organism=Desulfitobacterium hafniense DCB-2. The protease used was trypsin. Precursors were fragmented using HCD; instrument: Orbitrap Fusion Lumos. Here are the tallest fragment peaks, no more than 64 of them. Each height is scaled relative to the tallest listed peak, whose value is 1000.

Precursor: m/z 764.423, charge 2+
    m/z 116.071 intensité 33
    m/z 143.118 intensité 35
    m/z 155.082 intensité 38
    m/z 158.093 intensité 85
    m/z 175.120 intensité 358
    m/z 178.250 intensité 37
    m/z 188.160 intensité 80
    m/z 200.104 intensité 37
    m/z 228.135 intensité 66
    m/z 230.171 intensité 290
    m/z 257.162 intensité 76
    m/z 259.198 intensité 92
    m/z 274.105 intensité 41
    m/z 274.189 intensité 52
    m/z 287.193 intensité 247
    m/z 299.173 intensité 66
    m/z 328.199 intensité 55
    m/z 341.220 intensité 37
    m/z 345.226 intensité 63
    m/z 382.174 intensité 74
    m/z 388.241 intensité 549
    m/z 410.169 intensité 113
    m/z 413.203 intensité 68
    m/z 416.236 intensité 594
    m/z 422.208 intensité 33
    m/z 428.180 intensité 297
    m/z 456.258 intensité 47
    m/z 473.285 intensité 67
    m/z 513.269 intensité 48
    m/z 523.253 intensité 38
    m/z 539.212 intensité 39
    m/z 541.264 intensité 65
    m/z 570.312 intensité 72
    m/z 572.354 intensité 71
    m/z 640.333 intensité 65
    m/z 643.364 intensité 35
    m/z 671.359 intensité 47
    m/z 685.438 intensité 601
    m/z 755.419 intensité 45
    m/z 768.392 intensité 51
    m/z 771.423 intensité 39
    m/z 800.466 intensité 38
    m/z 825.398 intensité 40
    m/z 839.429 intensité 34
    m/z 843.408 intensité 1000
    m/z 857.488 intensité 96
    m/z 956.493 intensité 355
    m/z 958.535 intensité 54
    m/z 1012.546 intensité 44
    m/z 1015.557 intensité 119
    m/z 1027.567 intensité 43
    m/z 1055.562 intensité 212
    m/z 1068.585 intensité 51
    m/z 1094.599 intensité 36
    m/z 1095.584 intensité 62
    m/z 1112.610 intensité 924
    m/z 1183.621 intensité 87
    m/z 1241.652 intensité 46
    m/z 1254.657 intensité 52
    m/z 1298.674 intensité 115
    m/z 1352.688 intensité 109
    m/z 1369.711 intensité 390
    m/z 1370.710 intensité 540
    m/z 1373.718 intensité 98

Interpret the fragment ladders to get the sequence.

Precursor: m/z 764.423; charge: 2+; neutral mass: 1526.831 Da.

Beginning at water plus a proton (19.018), read the y ions from the C-terminus:
y1 175.120: +156.102 = R
y2 274.189: +99.069 = V
y3 345.226: +71.037 = A
y4 473.285: +128.059 = Q
y5 572.354: +99.069 = V
y6 685.438: +113.084 = L/I
y7 800.466: +115.028 = D
y8 857.488: +57.022 = G
y9 958.535: +101.047 = T
y10 1015.557: +57.022 = G
y11 1112.610: +97.053 = P
y12 1241.652: +129.042 = E
Subtracting the last y ion from MH+: 286.19 = G with the terminal +229.16

The b ladder begins at 1.007 (a proton) and is read from the N-terminus:
b1 287.193: +286.186 = G with the terminal +229.16
b2 416.236: +129.043 = E
b4 570.312: +154.076 = maybe G + P; order not shown
b5 671.359: +101.047 = T
b7 843.408: +172.049 = maybe D + G; order not shown
b8 956.493: +113.085 = L/I
b9 1055.562: +99.069 = V
b10 1183.621: +128.059 = Q
b11 1254.657: +71.036 = A
Subtracting water and the last b ion from MH+: 255.17 = maybe R + V; order not shown

Spectrum assigned to [+229.1629]-GEPGTGDIVQAVR (calc. 1526.826 Da). Note that the steps do not separate L from I.

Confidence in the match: 99%
Fragment ions:
175.120	y1
274.189	y2
345.226	y3
473.285	y4
572.354	y5
685.438	y6
800.466	y7
857.488	y8
958.535	y9
1015.557	y10
1112.610	y11
1241.652	y12
287.193	b1
416.236	b2
570.312	b4
671.359	b5
843.408	b7
956.493	b8
1055.562	b9
1183.621	b10
1254.657	b11
158.093	y1-NH3
257.162	y2-NH3
328.199	y3-NH3
456.258	y4-NH3
1094.599	y11-H2O
1095.584	y11-NH3
825.398	b7-H2O
259.198	a1
388.241	a2
643.364	a5
1027.567	a9
755.419	precursor-H2O 2+
155.082	int(PG)
200.104	int(QA)
228.135	int(VQ)
274.105	int(TGD)
299.173	int(VQA)
341.220	int(IVQ)
428.180	int(PGTGD)
541.264	int(PGTGDI)
230.171	cleaved tag